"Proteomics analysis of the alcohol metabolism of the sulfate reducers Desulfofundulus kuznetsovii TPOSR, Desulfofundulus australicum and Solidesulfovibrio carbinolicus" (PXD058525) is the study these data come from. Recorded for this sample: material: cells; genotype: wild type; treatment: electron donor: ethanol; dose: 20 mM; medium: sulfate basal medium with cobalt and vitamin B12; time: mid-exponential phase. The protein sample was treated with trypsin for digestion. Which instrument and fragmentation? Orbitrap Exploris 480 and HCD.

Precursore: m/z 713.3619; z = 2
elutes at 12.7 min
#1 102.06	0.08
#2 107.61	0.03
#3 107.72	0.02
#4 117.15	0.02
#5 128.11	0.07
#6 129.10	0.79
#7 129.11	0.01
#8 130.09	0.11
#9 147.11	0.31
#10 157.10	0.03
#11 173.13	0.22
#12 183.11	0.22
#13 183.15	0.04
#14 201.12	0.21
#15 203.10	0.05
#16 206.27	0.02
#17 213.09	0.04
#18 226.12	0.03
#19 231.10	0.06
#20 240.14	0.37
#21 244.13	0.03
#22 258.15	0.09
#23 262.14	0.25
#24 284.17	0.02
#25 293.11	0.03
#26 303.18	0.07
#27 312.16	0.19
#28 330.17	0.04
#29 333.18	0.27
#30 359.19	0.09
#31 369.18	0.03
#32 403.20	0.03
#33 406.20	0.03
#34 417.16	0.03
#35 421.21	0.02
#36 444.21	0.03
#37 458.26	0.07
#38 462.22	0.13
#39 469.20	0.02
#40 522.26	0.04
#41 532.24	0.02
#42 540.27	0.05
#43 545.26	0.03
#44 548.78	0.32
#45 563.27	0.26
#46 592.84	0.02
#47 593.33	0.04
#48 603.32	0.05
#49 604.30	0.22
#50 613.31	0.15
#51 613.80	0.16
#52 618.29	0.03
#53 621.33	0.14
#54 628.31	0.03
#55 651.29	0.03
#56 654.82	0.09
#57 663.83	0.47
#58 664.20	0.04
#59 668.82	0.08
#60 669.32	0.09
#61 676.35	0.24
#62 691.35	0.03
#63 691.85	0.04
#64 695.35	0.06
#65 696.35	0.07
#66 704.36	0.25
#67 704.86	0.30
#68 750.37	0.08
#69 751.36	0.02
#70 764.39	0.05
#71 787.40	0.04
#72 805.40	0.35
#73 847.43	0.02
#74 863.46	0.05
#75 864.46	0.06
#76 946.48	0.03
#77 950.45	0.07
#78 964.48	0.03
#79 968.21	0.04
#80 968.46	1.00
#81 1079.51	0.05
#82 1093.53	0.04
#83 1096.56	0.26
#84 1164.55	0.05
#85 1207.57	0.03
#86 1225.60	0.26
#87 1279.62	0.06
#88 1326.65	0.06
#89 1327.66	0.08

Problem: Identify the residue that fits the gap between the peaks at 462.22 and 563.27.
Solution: The match is threonine (T): gap 101.05, residue mass 101.05.

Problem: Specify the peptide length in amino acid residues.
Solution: Number of residues: 12.

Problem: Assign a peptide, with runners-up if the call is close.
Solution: VTEKYELTEADK [almost certain, 99%]

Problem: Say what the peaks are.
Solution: 968.46 y8; 129.10 y1-H2O; 663.83 y11++; 240.14 int(EK-H2O); 805.40 y7; 548.78 y9++; 147.11 y1; 704.86 precursor-H2O++ iso1; 333.18 y3; 1096.56 y9; 563.27 y5; 1225.60 y10; 704.36 precursor-H2O++; 262.14 y2; 676.35 y6; 173.13 a2; 183.11 b2-H2O; 604.30 b5-NH3; 201.12 b2; 312.16 b3-H2O; 613.31 y10++; 621.33 b5; 462.22 y4; 130.09 y1-NH3; 654.82 y11-H2O++; 359.19 int(TEK); 258.15 int(EK); 102.06 E immonium; 750.37 b6; 1327.66 y11 iso1; 950.45 y8-H2O; 458.26 b4; 1279.62 b11; 231.10 int(TE); 1326.65 y11; 203.10 int(TE-CO); 863.46 b7; 603.32 b5-H2O; 540.27 y9-NH3++; 330.17 b3; 522.26 int(TEKY); 213.09 int(TE-H2O); 593.33 a5; 417.16 int(TEAD); 244.13 y2-H2O; 444.21 y4-H2O; 545.26 y5-H2O; 403.20 y7++; 293.11 int(YE); 421.21 int(EKY)

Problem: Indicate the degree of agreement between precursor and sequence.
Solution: The m/z calculates to 713.3590, so the error is +4.0 ppm.

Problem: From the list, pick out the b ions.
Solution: b2, b3, b4, b5, b6, b7 and b11.

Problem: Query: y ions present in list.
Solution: y1, y2, y3, y4, y5, y6, y7, y8, y9, y10 and y11.

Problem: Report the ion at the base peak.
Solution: You are looking at y8 at m/z 968.46, which corresponds to the last 8 residues (YELTEADK), charge 1+.